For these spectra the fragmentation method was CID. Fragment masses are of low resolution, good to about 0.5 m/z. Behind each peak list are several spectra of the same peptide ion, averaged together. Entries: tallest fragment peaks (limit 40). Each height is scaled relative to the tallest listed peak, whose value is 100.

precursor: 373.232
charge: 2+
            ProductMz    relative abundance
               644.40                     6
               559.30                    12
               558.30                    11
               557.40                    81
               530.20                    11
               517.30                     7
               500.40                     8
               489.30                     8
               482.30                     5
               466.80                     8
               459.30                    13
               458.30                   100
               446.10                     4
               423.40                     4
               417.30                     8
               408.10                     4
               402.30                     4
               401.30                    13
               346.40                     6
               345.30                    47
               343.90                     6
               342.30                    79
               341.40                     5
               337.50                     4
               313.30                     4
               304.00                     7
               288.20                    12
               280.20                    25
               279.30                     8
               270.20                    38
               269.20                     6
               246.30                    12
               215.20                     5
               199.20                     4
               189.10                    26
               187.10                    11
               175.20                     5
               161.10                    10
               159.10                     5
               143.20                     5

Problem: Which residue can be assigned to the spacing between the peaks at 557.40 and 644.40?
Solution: Observed difference: 87.00. Matching residue: serine (S). Residue mass: 87.03.

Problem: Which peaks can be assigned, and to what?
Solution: 161.10 [a2] | 175.20 [y1] | 189.10 [b2] | 246.30 [y2] | 270.20 [b3-H2O] | 279.30 [y5 2+] | 288.20 [b3] | 345.30 [y3] | 401.30 [b4] | 402.30 [b4 iso1] | 458.30 [y4] | 459.30 [y4 iso1] | 482.30 [b5-H2O] | 500.40 [b5] | 557.40 [y5] | 558.30 [y5 iso1] | 644.40 [y6]

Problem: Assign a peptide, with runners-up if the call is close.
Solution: TSVLVAR
Match confidence: almost certain
Other contenders: n/a

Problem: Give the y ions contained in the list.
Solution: y1, y2, y3, y4, y5 and y6.

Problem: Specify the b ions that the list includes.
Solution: b2, b3, b4 and b5.

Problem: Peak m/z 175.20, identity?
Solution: m/z 175.20 = y1; the last residue (R), charge 1+.